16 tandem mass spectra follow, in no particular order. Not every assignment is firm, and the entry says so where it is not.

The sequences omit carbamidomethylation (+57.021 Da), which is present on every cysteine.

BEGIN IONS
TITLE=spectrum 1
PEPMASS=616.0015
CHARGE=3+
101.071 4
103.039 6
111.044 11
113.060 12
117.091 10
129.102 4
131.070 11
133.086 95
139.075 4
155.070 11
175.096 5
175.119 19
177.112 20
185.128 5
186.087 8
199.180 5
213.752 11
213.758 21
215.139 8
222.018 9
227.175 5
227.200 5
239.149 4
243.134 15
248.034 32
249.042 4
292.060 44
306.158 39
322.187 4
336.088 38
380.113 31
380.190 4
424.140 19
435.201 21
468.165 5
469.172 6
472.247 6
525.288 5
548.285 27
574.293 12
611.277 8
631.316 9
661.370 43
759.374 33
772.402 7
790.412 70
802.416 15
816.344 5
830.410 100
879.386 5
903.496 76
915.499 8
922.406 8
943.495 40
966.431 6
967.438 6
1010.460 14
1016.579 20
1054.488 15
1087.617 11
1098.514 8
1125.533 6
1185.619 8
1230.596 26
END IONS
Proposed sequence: RATGSTGQALLELLEMR (very strong, 99%)
Modifications: none | Monoisotopic mass: 1844.9778 Da
Labelled peaks:
101.071 → immonium Q
175.119 → y1+
185.128 → int AL
186.087 → int GQ
199.180 → int LL-CO
215.139 → int LE-CO
227.175 → int LL
243.134 → int LE
306.158 → y2+
322.187 → y5-H2O++
380.190 → b8++
435.201 → y3+
472.247 → b10++
548.285 → y4+
574.293 → b6+
631.316 → b7+
661.370 → y5+
759.374 → b8+
772.402 → y6-H2O+
790.412 → y6+
802.416 → a9+
830.410 → b9+
903.496 → y7+
915.499 → a10+
943.495 → b10+
1016.579 → y8+
1087.617 → y9+
1185.619 → b12+

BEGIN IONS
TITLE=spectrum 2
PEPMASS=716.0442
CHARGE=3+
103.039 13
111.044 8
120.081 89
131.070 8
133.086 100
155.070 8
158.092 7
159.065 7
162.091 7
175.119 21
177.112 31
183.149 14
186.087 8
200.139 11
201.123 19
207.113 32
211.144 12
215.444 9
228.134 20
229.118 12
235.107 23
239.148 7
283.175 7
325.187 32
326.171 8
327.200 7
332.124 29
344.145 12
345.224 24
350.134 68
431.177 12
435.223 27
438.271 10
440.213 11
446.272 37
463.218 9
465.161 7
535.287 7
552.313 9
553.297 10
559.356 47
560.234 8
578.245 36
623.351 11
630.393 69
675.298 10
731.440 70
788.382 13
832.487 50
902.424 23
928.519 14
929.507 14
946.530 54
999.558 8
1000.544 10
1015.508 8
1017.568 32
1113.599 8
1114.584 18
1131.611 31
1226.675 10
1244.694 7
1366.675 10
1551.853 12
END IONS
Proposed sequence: FSDIDPLNLNANTTALTGIR (very strong, 99%)
Modifications: none | Monoisotopic mass: 2145.1066 Da
Labelled peaks:
120.081 → immonium F
158.092 → y1-NH3+
175.119 → y1+
183.149 → int PL-CO
186.087 → int NA
200.139 → int LN-CO
201.123 → int DI-CO
207.113 → a2+
211.144 → int PL
228.134 → int LN
229.118 → int DI
235.107 → b2+
325.187 → int PLN
326.171 → int IDP
332.124 → b3-H2O+
344.145 → int DID
345.224 → y3+
350.134 → b3+
431.177 → int SDID
435.223 → a4+
438.271 → int PLNL
440.213 → int DPLN
446.272 → y4+
463.218 → b4+
552.313 → int PLNLN
559.356 → y5+
560.234 → b5-H2O+
578.245 → b5+
623.351 → int PLNLNA
630.393 → y6+
675.298 → b6+
731.440 → y7+
788.382 → b7+
832.487 → y8+
902.424 → b8+
928.519 → y9-H2O+
929.507 → y9-NH3+
946.530 → y9+
999.558 → y10-H2O+
1000.544 → y10-NH3+
1015.508 → b9+
1017.568 → y10+
1113.599 → y11-H2O+
1114.584 → y11-NH3+
1131.611 → y11+
1226.675 → y12-H2O+
1244.694 → y12+
1551.853 → y15-NH3+

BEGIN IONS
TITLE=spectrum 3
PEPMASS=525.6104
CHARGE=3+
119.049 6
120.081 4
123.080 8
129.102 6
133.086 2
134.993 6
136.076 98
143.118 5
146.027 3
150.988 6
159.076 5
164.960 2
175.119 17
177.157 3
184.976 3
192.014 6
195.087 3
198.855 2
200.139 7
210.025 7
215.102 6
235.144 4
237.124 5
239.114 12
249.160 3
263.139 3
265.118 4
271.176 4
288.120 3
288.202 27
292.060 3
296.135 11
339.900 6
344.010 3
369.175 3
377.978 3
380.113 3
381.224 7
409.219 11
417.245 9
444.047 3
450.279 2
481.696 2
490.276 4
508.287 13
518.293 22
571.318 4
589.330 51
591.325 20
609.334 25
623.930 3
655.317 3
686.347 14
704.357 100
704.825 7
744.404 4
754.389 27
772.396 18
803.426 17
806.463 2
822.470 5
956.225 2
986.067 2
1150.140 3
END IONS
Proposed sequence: THGIVTYVDATEIR (very strong, 99%)
Modifications: none | Monoisotopic mass: 1573.8100 Da
Labelled peaks:
136.076 → immonium Y
175.119 → y1+
195.087 → int HG
215.102 → int VD
235.144 → int YV-CO
237.124 → int TY-CO
239.114 → b2+
263.139 → int YV
265.118 → int TY
271.176 → y2-NH3+
288.120 → int DAT
288.202 → y2+
296.135 → b3+
381.224 → a4+
409.219 → b4+
417.245 → y3+
490.276 → b5-H2O+
508.287 → b5+
518.293 → y4+
571.318 → y5-H2O+
589.330 → y5+
591.325 → b6-H2O+
609.334 → b6+
686.347 → y6-H2O+
704.357 → y6+
744.404 → a7+
754.389 → b7-H2O+
772.396 → b7+
803.426 → y7+

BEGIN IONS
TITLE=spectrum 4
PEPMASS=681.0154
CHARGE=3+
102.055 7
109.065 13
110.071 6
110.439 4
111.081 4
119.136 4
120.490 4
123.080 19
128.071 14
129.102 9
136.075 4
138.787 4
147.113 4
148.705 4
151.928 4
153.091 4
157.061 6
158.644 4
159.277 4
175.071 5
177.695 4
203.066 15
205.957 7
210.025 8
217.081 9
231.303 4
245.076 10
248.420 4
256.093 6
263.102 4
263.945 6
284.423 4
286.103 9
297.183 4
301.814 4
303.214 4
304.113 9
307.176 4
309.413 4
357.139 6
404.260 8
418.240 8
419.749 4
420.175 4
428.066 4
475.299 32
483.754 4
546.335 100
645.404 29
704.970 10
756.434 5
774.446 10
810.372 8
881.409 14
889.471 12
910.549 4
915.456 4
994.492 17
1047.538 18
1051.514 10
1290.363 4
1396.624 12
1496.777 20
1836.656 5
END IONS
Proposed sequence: SDTAGIHGAALGTDEVAATRK (very strong, 99%)
Modifications: none | Monoisotopic mass: 2040.0236 Da
Labelled peaks:
102.055 → immonium E
110.071 → immonium H
129.102 → y1-H2O+
147.113 → y1+
175.071 → a2+
203.066 → b2+
217.081 → int DT
245.076 → int DE
286.103 → b3-H2O+
303.214 → y2+
304.113 → b3+
357.139 → b4-H2O+
404.260 → y3+
475.299 → y4+
546.335 → y5+
645.404 → y6+
756.434 → y7-H2O+
774.446 → y7+
810.372 → b9+
881.409 → b10+
889.471 → y8+
994.492 → b11+
1047.538 → y10+
1051.514 → b12+
1396.624 → b15+
1496.777 → y15+

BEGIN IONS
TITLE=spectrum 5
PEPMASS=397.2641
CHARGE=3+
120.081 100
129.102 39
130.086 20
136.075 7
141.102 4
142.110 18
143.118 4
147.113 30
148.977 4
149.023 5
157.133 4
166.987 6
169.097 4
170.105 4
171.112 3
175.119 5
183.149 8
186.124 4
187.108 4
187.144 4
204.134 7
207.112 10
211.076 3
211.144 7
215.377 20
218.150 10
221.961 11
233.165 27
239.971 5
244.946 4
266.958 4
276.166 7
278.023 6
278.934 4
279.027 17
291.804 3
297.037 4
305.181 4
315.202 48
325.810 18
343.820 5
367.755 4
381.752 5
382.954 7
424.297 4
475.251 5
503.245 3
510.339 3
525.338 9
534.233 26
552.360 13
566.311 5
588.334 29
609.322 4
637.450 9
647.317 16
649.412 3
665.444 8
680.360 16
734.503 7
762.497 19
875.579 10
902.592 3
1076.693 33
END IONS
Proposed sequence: IGKRPIPLPAK (very strong, 99%)
Modifications: none | Monoisotopic mass: 1188.7707 Da
Labelled peaks:
129.102 → y1-H2O+
130.086 → y1-NH3+
141.102 → b3-H2O++
143.118 → a2+
147.113 → y1+
171.112 → b2+
218.150 → y2+
315.202 → y3+
381.752 → b7++
510.339 → y9++
525.338 → y5+
552.360 → b5+
637.450 → a6+
665.444 → b6+
734.503 → a7+
762.497 → b7+
875.579 → b8+
1076.693 → y10+

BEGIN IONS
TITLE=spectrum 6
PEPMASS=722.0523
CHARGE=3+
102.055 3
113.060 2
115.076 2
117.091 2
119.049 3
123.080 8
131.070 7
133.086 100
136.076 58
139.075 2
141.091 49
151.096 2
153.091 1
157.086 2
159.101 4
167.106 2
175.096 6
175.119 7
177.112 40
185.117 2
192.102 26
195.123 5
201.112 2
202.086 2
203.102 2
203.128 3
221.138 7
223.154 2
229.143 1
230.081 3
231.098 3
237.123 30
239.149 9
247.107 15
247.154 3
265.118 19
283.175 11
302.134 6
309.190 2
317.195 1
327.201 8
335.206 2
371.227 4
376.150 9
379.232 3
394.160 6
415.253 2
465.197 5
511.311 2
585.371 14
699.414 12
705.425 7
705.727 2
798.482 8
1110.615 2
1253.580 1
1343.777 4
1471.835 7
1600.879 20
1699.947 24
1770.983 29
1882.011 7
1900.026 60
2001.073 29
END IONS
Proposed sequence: YTEAVEQFREIVNPSIIR (very strong, 99%)
Modifications: none | Monoisotopic mass: 2163.1324 Da
Labelled peaks:
102.055 → immonium E
136.076 → immonium Y
175.119 → y1+
203.102 → int TE-CO
231.098 → int TE
237.123 → a2+
247.107 → b2-H2O+
265.118 → b2+
302.134 → int TEA
327.201 → int IVN
376.150 → b3-H2O+
394.160 → b3+
465.197 → b4+
585.371 → y5+
699.414 → y6+
798.482 → y7+
1253.580 → b10+
1343.777 → y11+
1471.835 → y12+
1600.879 → y13+
1699.947 → y14+
1770.983 → y15+
1882.011 → y16-H2O+
1900.026 → y16+
2001.073 → y17+

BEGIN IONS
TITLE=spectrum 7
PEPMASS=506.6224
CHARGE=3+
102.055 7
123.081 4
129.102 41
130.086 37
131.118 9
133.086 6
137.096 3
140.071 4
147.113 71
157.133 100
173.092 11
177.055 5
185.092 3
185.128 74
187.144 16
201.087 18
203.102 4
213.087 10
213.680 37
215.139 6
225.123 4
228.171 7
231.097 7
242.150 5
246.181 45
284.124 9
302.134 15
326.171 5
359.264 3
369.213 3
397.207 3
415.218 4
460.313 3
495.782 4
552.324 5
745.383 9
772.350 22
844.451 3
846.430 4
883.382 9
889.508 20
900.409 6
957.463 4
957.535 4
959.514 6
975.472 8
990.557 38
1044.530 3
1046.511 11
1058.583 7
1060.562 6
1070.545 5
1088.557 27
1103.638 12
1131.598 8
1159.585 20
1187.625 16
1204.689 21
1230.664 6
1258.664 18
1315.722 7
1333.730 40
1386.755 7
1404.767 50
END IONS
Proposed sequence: IAETLTGSRETIVK (very strong, 99%)
Modifications: none | Monoisotopic mass: 1516.8461 Da
Labelled peaks:
102.055 → immonium E
129.102 → y1-H2O+
130.086 → y1-NH3+
147.113 → y1+
157.133 → a2+
173.092 → int AE-CO
185.128 → b2+
187.144 → int TL-CO
201.087 → int AE
203.102 → int ET-CO
213.087 → int ET-H2O
215.139 → int TL
228.171 → y2-H2O+
231.097 → int ET
246.181 → y2+
284.124 → int AET-H2O
302.134 → int AET
359.264 → y3+
397.207 → b4-H2O+
415.218 → b4+
460.313 → y4+
495.782 → y9++
552.324 → y10++
889.508 → y8+
990.557 → y9+
1103.638 → y10+
1131.598 → a11+
1159.585 → b11+
1204.689 → y11+
1315.722 → y12-H2O+
1333.730 → y12+
1386.755 → y13-H2O+
1404.767 → y13+

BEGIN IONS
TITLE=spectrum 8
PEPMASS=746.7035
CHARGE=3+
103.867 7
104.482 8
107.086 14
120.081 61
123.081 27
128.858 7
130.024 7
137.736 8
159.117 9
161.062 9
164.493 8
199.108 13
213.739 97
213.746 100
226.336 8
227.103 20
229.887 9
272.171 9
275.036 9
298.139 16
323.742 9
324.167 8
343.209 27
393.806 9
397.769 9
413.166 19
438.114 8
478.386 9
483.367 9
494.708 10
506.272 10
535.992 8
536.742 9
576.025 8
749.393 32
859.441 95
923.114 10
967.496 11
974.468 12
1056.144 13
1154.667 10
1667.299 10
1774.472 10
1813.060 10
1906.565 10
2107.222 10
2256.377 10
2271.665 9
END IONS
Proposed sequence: QHALGEIFAPEADPQQYPAR (strong, 90%)
Modifications: none | Monoisotopic mass: 2237.0865 Da
Labelled peaks:
120.081 → immonium F
298.139 → int APE
343.209 → y3+
413.166 → int PEAD
506.272 → y4+
749.393 → b7+
859.441 → y7+
967.496 → b9+
974.468 → y8+

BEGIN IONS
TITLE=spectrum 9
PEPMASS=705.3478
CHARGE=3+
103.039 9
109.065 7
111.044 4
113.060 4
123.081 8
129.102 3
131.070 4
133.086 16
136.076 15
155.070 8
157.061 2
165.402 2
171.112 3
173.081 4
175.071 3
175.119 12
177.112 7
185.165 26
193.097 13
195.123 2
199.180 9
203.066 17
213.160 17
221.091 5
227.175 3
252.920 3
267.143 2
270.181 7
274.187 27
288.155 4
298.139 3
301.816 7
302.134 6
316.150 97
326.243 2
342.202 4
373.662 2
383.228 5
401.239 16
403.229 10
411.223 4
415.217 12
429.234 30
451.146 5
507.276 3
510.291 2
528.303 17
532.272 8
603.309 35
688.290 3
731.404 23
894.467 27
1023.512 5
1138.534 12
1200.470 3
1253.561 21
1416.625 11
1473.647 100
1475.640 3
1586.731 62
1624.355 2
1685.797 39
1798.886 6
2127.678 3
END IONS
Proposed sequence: SDLIVIGYDDEYKAEEVR (very strong, 99%)
Modifications: none | Monoisotopic mass: 2113.0215 Da
Labelled peaks:
136.076 → immonium Y
171.112 → int IG
175.071 → a2+
175.119 → y1+
185.165 → int IV-CO
193.097 → int GY-CO
199.180 → int LI-CO
203.066 → b2+
213.160 → int IV
221.091 → int GY
227.175 → int LI
270.181 → int VIG
274.187 → y2+
288.155 → a3+
298.139 → b3-H2O+
316.150 → b3+
326.243 → int LIV
342.202 → int DLI
401.239 → a4+
403.229 → y3+
411.223 → b4-H2O+
429.234 → b4+
451.146 → int GYDD
510.291 → b5-H2O+
528.303 → b5+
532.272 → y4+
603.309 → y5+
731.404 → y6+
894.467 → y7+
1023.512 → y8+
1138.534 → y9+
1253.561 → y10+
1416.625 → y11+
1473.647 → y12+
1586.731 → y13+
1685.797 → y14+
1798.886 → y15+

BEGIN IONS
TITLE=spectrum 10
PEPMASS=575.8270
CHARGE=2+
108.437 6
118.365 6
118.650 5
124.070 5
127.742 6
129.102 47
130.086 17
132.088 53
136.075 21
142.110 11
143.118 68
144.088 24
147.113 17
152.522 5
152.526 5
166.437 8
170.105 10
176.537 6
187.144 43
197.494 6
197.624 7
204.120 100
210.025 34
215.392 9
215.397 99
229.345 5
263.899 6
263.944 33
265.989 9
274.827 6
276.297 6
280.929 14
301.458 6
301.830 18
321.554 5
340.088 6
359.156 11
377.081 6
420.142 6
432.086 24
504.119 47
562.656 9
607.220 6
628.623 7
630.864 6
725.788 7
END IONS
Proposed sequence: KLYLGNIDSK (weak, 60%)
Labelled peaks:
129.102 → y1-H2O+
130.086 → y1-NH3+
136.075 → immonium Y
147.113 → y1+

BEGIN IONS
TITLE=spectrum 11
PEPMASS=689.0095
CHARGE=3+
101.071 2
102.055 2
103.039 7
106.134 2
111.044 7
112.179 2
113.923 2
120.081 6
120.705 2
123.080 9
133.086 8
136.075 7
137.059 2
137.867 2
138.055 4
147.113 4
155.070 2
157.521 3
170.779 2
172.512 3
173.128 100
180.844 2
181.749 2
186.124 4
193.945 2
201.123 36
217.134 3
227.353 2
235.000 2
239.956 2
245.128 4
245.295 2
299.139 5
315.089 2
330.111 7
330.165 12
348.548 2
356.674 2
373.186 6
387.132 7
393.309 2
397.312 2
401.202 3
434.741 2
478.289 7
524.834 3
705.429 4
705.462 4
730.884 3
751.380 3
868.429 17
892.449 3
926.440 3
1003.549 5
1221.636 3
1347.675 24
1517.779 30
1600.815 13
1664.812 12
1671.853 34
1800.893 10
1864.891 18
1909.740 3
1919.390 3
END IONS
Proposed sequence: SLEAM[Oxidation]GINNVQELGDRFR (strong, 90%)
Modifications: oxidation on M5 | Monoisotopic mass: 2064.0058 Da
Labelled peaks:
101.071 → immonium Q
102.055 → immonium E
120.081 → immonium F
173.128 → a2+
201.123 → b2+
330.165 → b3+
401.202 → b4+
478.289 → y3+
730.884 → y12++
868.429 → y15++
1347.675 → y11+
1517.779 → y13+
1600.815 → y14-CH4SO+
1664.812 → y14+
1671.853 → y15-CH4SO+
1800.893 → y16-CH4SO+
1864.891 → y16+

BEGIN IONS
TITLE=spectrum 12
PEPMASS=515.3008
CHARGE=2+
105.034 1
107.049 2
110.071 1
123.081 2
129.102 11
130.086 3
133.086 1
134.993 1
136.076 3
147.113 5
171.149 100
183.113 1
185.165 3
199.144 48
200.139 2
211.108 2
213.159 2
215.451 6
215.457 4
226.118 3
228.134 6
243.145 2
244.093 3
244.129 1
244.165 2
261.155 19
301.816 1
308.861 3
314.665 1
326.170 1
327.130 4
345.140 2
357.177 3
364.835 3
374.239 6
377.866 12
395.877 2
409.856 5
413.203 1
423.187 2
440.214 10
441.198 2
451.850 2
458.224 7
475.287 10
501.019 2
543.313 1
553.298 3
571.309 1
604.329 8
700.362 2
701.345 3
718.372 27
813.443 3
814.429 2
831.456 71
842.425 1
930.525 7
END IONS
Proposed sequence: VVLNETINK (very strong, 99%)
Modifications: none | Monoisotopic mass: 1028.5866 Da
Labelled peaks:
129.102 → y1-H2O+
130.086 → y1-NH3+
147.113 → y1+
171.149 → a2+
185.165 → int VL-CO
199.144 → b2+
200.139 → int LN-CO
213.159 → int VL
228.134 → int LN
243.145 → y2-H2O+
244.093 → int NE
244.129 → y2-NH3+
261.155 → y2+
327.130 → int NET-H2O
345.140 → int NET
357.177 → int LNE
374.239 → y3+
458.224 → int LNET
475.287 → y4+
604.329 → y5+
700.362 → y6-H2O+
701.345 → y6-NH3+
718.372 → y6+
813.443 → y7-H2O+
814.429 → y7-NH3+
831.456 → y7+
930.525 → y8+

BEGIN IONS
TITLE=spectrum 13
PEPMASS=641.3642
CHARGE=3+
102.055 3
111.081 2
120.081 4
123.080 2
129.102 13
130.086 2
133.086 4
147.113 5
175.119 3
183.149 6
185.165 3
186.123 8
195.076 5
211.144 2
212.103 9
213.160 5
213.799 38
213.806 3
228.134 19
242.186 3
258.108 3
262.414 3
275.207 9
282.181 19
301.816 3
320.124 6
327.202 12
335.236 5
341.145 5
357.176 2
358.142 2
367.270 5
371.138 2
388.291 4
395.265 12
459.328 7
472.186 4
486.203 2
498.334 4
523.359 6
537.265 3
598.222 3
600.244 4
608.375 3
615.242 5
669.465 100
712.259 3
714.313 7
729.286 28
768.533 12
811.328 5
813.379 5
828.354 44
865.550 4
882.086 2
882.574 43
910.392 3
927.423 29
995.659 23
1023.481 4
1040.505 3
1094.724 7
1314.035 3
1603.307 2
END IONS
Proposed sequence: NPEMQEVVINVPLAIKK (very strong, 98%)
Modifications: none | Monoisotopic mass: 1921.0707 Da
Labelled peaks:
102.055 → immonium E
129.102 → y1-H2O+
130.086 → y1-NH3+
147.113 → y1+
183.149 → int PL-CO
185.165 → int VI-CO
195.076 → b2-NH3+
211.144 → int PL
212.103 → b2+
213.160 → int VI
228.134 → int IN
242.186 → int IK
258.108 → int QE
275.207 → y2+
282.181 → int PLA
327.202 → int VIN
335.236 → y6++
341.145 → b3+
357.176 → int QEV
358.142 → int PEM
388.291 → y3+
395.265 → int PLAI
459.328 → y4+
472.186 → b4+
486.203 → int PEMQ
498.334 → y9++
523.359 → int PLAIK
600.244 → b5+
615.242 → int PEMQE
669.465 → y6+
712.259 → b6-NH3+
714.313 → int PEMQEV
729.286 → b6+
768.533 → y7+
811.328 → b7-NH3+
828.354 → b7+
865.550 → y8-NH3+
882.574 → y8+
910.392 → b8-NH3+
927.423 → b8+
995.659 → y9+
1023.481 → b9-NH3+
1040.505 → b9+
1094.724 → y10+

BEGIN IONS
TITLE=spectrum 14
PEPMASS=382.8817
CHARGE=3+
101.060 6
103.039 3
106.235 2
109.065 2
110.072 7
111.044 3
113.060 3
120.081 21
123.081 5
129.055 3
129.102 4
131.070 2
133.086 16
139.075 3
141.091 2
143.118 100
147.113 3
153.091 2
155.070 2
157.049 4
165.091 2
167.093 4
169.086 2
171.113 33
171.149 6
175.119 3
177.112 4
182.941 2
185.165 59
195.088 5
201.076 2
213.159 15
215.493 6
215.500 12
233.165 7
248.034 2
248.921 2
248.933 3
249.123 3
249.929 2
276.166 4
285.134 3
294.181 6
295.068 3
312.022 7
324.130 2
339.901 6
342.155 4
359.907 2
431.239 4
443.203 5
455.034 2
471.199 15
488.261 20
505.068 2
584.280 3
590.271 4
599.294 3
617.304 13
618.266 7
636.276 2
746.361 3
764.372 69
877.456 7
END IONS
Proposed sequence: AVVIFEGHFK (very strong, 99%)
Modifications: none | Monoisotopic mass: 1145.6233 Da
Labelled peaks:
110.072 → immonium H
120.081 → immonium F
129.102 → y1-H2O+
143.118 → a2+
147.113 → y1+
167.093 → int GH-CO
171.113 → b2+
185.165 → int VI-CO
195.088 → int GH
213.159 → int VI
285.134 → int HF
294.181 → y2+
324.130 → int EGH
342.155 → int GHF
431.239 → y3+
471.199 → int FEGH
488.261 → y4+
599.294 → y5-H2O+
617.304 → y5+
746.361 → y6-H2O+
764.372 → y6+
877.456 → y7+

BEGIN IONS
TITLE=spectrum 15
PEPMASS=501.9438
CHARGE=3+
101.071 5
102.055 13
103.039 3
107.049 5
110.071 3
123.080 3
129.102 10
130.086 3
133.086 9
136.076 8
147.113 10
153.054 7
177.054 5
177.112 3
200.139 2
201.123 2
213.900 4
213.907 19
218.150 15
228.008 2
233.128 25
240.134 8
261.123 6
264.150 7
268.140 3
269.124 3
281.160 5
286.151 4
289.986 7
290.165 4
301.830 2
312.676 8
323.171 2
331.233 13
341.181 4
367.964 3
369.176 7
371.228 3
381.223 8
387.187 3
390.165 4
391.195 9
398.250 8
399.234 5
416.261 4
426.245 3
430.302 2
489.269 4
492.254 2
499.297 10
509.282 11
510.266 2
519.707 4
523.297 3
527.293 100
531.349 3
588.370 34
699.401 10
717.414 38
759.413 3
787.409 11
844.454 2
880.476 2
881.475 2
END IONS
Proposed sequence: ERIQPYEGTVIAK (very strong, 99%)
Modifications: none | Monoisotopic mass: 1502.8093 Da
Labelled peaks:
101.071 → immonium Q
102.055 → a1+
129.102 → y1-H2O+
130.086 → y1-NH3+
136.076 → immonium Y
147.113 → y1+
200.139 → y2-H2O+
201.123 → y2-NH3+
218.150 → y2+
233.128 → int PY-CO
261.123 → int PY
264.150 → b4++
268.140 → b2-H2O+
269.124 → b2-NH3+
286.151 → b2+
312.676 → b5++
331.233 → y3+
371.228 → int GTVI
381.223 → b3-H2O+
387.187 → int EGTV
390.165 → int PYE
398.250 → int RIQ
399.234 → b3+
430.302 → y4+
489.269 → y9++
499.297 → a4+
509.282 → b4-H2O+
510.266 → b4-NH3+
527.293 → b4+
531.349 → y5+
588.370 → y6+
699.401 → y7-H2O+
717.414 → y7+
759.413 → a6+
787.409 → b6+
880.476 → y8+
881.475 → y8+ M+1

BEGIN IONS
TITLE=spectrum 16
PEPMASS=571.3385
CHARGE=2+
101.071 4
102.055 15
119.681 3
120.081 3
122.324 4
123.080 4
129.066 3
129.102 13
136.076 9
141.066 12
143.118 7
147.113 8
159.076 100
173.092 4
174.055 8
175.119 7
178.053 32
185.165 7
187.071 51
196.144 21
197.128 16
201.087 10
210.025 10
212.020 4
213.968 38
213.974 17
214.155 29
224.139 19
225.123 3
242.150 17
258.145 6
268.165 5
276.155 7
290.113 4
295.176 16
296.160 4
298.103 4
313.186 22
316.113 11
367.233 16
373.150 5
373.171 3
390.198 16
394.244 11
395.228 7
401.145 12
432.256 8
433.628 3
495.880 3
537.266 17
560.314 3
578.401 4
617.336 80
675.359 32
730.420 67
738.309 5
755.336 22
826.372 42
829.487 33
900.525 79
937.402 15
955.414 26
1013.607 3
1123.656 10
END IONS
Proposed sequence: QLAVIGQTVGR (very strong, 99%)
Modifications: none | Monoisotopic mass: 1140.6615 Da
Labelled peaks:
101.071 → a1+
175.119 → y1+
214.155 → a2+
224.139 → b2-H2O+
225.123 → b2-NH3+
242.150 → b2+
258.145 → int TVG
295.176 → b3-H2O+
296.160 → b3-NH3+
313.186 → b3+
394.244 → b4-H2O+
395.228 → b4-NH3+
432.256 → y4+
560.314 → y5+
617.336 → y6+
730.420 → y7+
829.487 → y8+
900.525 → y9+
1013.607 → y10+

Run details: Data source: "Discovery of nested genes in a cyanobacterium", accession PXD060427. The biological material was derived from Synechocystis sp. PCC 6803. The study combined ribosome profiling and deep proteomics to identify nested genes in the cyanobacterium Synechocystis sp. PCC 6803. FLAG-tagged proteins, including nested-gene products and their host-gene products, with sfGFP-FLAG as control, were expressed from a rhamnose-inducible plasmid and subjected to anti-FLAG co-immunoprecipitation in triplicate. Peptides were produced with trypsin as the protease. Spectrometer: Q Exactive HF. Fragment peaks have been charge-reduced to 1+ wherever their charge could be determined.